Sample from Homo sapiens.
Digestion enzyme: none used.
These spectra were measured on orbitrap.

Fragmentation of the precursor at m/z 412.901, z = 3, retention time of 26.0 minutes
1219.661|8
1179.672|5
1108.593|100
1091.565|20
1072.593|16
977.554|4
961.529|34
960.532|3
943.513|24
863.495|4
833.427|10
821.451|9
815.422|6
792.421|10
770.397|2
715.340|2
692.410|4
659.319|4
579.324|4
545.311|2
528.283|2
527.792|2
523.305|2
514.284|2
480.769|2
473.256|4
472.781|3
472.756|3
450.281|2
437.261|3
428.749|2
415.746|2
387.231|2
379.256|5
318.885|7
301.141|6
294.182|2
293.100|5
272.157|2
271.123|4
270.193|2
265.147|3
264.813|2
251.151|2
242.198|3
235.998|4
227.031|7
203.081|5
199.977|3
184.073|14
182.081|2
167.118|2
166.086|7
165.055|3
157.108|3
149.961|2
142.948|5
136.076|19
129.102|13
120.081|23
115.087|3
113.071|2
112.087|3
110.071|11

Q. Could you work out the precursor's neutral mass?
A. It comes to 1235.681 Da, via (m/z − 1.00728) × 3.

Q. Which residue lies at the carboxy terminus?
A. Phenylalanine, i.e. F.

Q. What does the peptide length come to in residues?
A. The peptide has 9 residues.

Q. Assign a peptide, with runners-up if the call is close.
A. KMRELERKF
Reliability: 0.99

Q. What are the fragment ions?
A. y1 at 166.09, y2 at 294.18, y3 at 450.28, y4 at 579.32, y5 at 692.41, y6 at 821.45, y7 at 977.55, y8 at 1108.59, b7 at 943.51, y7-NH3 at 960.53, y7-NH3 2+ at 480.77, y8-NH3 at 1091.57, b8-NH3 2+ at 527.79, imm R-NH3 at 112.09, imm F at 120.08

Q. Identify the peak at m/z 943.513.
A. m/z 943.513 represents b7, namely the first 7 residues (KMRELER), charge 1+.

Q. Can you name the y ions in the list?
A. y1, y2, y3, y4, y5, y6, y7 and y8.

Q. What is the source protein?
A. Cytoplasmic dynein 1 light intermediate chain 2 (DYNC1LI2, O43237), residues 169 to 177.

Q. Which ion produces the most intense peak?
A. The peak at m/z 1108.593 is y8: the last 8 residues (MRELERKF), charge 1+.